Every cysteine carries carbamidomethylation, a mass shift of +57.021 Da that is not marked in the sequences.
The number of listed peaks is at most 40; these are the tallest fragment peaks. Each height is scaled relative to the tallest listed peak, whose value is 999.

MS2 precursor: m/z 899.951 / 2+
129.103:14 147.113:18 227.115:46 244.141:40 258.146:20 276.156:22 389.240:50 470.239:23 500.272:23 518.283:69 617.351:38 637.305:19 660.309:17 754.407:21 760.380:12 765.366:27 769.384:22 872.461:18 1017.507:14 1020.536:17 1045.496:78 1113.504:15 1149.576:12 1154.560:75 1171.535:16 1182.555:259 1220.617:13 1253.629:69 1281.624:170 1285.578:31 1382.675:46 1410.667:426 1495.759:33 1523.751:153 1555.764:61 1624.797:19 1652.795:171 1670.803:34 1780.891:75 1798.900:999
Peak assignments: 147.11 y1 +K, 276.16 y2 +E, 389.24 y3 +L, 518.28 y4 +E, 617.35 y5 +V, 754.41 y6 +H, 1555.76 y13, 244.14 b2 +SR, 470.24 b4 +PE, 769.38 b7 +IGE, 1045.50 b9 +EF, 1182.56 b10 +H, 1281.62 b11 +V, 1410.67 b12 +E, 1523.75 b13 +L, 1652.80 b14 +E, 129.10 y1-H2O, 258.15 y2-H2O, 500.27 y4-H2O, 227.12 b2-NH3, 1017.51 a9, 1154.56 a10, 1253.63 a11, 1382.68 a12, 1495.76 a13, 1624.80 a14, 1798.90 parent
Best hit: SRPEIGEEFHVELEK (confident)
Modifications: none
Calculated monoisotopic mass: 1797.8897 Da
Backbone bonds with an ion: 9 of 14
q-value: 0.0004
Protein match: Pyruvate carboxylase (SMACR_05967, A0A8S8ZUM7)
Organism: Sordaria macrospora
Precursor neutral mass: 1797.887 Da
Order taken from the database: S1-R2, P3-E4, I5-E7, E8-F9

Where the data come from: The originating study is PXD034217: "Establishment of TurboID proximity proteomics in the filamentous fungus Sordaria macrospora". Organism of origin: Sordaria macrospora. The study establishes TurboID-based proximity labeling (BioID) in the filamentous fungus Sordaria macrospora, using the STRIPAK complex interactor SCI1 as bait. Four biological replicates of a deletion strain complemented with SCI1-TurboID and four of a control strain expressing free TurboID were biotin-boosted, and biotinylated proteins were affinity-enriched and quantified label-free. Sample details: material: mycelium; medium: Sordaria Westergaard's medium with 50 nM biotin and 40 mg/L arginine; time: 4 days growth; treatment: biotin boost 10 µM, 30 min; extract: biotin affinity purification (Strep-Tactin). The enzyme used for digestion was trypsin. MS instrument: Q Exactive HF. Processing: isotope clusters collapsed and converted to charge 1; other peaks left as measured.